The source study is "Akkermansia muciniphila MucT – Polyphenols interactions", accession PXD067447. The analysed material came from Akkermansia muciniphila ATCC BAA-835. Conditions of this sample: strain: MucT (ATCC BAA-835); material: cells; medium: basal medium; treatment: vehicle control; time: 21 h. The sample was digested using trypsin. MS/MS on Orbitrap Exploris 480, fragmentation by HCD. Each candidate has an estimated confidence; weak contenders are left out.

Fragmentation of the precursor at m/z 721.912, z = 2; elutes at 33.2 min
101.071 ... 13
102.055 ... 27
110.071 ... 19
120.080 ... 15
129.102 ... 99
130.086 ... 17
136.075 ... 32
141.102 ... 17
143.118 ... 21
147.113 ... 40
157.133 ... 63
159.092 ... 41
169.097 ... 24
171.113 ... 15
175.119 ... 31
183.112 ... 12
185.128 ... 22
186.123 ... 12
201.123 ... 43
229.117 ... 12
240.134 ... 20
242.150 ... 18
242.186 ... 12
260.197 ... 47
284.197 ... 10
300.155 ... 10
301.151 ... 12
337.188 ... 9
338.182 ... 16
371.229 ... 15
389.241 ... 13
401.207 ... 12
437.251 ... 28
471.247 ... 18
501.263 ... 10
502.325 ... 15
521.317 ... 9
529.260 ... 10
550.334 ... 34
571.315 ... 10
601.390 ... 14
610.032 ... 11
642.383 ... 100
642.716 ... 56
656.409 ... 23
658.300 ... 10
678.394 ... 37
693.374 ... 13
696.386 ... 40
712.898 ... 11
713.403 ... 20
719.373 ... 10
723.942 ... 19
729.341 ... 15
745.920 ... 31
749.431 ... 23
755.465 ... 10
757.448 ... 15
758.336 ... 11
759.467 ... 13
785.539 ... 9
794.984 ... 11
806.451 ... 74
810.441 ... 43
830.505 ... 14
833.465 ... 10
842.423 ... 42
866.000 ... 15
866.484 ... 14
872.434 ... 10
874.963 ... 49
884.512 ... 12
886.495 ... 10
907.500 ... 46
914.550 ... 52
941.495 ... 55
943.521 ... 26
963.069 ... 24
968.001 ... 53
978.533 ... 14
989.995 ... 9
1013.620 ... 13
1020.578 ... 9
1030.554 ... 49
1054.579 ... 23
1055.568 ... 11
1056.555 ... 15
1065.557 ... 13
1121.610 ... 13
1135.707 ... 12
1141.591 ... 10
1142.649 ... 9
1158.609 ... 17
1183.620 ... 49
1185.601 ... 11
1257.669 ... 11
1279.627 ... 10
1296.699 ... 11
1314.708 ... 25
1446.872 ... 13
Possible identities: {"KGDEVEAIVLEIK": 0.99}
PTMs: none
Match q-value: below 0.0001
Precursor neutral mass: 1441.809 Da
Residues whose order the peaks leave open: none
What each peak is: 147.113 (y1+), 260.197 (y2+), 389.241 (y3+), 502.325 (y4+), 601.390 (y5+), 914.550 (y8+), 1013.620 (y9+), 1142.649 (y10+), 1257.669 (y11+), 1314.708 (y12+), 186.123 (b2+), 301.151 (b3+), 529.260 (b5+), 658.300 (b6+), 729.341 (b7+), 842.423 (b8+), 941.495 (b9+), 471.247 (b9++), 1054.579 (b10+), 1183.620 (b11+), 1296.699 (b12+), 129.102 (y1-H2O+), 130.086 (y1-NH3+), 242.186 (y2-H2O+), 371.229 (y3-H2O+), 169.097 (b2-NH3+), 501.263 (a5+), 712.898 (p-H2O++), 713.403 (p-NH3++), 284.197 (internal-AIV), 102.055 (E immonium)
Looks chimeric with: AIDTLKLEGDEATGAQIVYR, charge 3, m/z 721.71; its peaks: 175.119 (y1+), 185.128 (b2+), 300.155 (b3+), 338.182 (y2+), 437.251 (y3+), 550.334 (y4+), 642.383 (b6+), 678.394 (y5+), 749.431 (y6+), 755.465 (b7+), 806.451 (y7+), 884.512 (b8+), 907.500 (y8+), 978.533 (y9+), 1056.555 (b10+), 1185.601 (b11+), 1279.627 (y12+)